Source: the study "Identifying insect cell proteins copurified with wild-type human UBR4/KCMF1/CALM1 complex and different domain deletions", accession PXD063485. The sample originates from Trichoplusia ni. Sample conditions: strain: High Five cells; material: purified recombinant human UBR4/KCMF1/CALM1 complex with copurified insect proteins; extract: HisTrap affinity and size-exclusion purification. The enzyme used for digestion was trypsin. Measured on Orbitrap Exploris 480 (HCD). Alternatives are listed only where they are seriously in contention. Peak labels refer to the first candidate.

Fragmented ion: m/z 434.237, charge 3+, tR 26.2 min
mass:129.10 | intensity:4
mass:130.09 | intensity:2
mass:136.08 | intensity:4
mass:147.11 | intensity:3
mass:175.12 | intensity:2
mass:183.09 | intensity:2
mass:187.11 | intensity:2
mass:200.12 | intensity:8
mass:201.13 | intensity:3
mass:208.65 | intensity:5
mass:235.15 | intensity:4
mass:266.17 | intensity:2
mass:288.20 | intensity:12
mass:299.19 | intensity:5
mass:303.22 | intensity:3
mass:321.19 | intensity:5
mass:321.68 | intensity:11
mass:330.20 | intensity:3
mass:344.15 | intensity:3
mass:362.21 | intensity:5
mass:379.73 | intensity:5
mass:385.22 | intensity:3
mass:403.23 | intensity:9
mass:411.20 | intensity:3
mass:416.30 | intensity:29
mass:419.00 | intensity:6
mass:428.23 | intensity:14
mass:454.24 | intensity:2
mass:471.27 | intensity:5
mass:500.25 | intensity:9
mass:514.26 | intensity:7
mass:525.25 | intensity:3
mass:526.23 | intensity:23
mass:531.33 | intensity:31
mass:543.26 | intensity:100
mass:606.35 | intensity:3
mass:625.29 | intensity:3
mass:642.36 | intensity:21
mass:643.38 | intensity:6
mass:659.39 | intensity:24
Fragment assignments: 147.11 -> y_1; 303.22 -> y_2; 416.30 -> y_3; 208.65 -> y_3++; 531.33 -> y_4; 266.17 -> y_4++; 659.39 -> y_5; 330.20 -> y_5++; 379.73 -> y_6++; 200.12 -> b_1; 299.19 -> b_2; 428.23 -> b_3; 543.26 -> b_4; 129.10 -> y_1-H2O; 130.09 -> y_1-NH3; 642.36 -> y_5-NH3; 321.19 -> y_5-H2O++; 321.68 -> y_5-NH3++; 411.20 -> b_3-NH3; 525.25 -> b_4-H2O; 526.23 -> b_4-NH3; 344.15 -> internal VED; 385.22 -> internal DLR
Call: (carb)-RVEDVQDLRK [90%]
Mods: carbamylation on the N-terminus
Calculated monoisotopic mass: 1299.6895 Da
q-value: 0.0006
From protein: Ataxin-2-like protein (LOC113495904, A0A7E5VQT9)
Position in protein: 424-433
Protein's organism: Trichoplusia ni
Order taken from the database: none